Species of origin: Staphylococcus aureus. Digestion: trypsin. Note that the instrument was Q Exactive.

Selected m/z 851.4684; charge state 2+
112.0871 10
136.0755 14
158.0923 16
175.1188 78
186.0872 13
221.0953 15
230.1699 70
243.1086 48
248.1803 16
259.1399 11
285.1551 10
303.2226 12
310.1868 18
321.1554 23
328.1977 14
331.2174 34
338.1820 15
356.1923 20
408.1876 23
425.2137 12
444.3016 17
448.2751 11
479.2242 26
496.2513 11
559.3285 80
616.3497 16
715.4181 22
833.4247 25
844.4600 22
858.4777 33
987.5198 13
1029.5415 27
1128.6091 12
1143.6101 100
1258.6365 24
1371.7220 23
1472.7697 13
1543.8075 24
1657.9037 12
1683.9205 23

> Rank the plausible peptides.
(tmt)-TLDGVEGQVQGITR
Confidence: 0.99

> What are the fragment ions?
* 112.0871 = imm(R-NH3)
* 158.0923 = y1-NH3
* 175.1188 = y1
* 186.0872 = GQ internal
* 230.1699 = cleaved tag
* 259.1399 = y2-NH3
* 285.1551 = GQV internal
* 303.2226 = a1
* 331.2174 = b1
* 356.1923 = QVQ internal
* 444.3016 = b2
* 559.3285 = b3
* 616.3497 = b4
* 715.4181 = b5
* 844.4600 = b6
* 858.4777 = y8
* 987.5198 = y9
* 1029.5415 = b8
* 1128.6091 = b9
* 1143.6101 = y11
* 1258.6365 = y12
* 1371.7220 = y13